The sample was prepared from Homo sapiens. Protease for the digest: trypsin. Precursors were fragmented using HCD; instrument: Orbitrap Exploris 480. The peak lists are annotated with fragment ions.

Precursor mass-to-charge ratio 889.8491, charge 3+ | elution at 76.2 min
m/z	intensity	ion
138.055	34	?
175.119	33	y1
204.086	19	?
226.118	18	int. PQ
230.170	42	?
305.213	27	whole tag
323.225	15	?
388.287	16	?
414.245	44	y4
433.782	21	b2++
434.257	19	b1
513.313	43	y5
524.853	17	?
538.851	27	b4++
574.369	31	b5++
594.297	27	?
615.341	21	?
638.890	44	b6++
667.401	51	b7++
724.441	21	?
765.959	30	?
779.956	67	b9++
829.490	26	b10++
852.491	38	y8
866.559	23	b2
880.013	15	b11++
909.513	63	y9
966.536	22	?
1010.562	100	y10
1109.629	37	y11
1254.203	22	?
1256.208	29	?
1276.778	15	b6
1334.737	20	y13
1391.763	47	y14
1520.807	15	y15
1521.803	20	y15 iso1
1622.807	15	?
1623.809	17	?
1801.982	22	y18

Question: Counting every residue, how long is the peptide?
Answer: 20 residues.

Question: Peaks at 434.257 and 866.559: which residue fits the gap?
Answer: Peak-to-peak difference 432.302; matches lysine (K) with a TMTpro tag, residue mass 432.302.

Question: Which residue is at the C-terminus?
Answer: Arginine (R).

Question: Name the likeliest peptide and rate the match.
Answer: [TMTpro]-EK[TMTpro]PLAEGPQVTGPIEVPAAR
Confidence: secure
Could also be: nothing close

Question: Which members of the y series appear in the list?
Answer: y1, y4, y5, y8, y9, y10, y11, y13, y14, y15 and y18.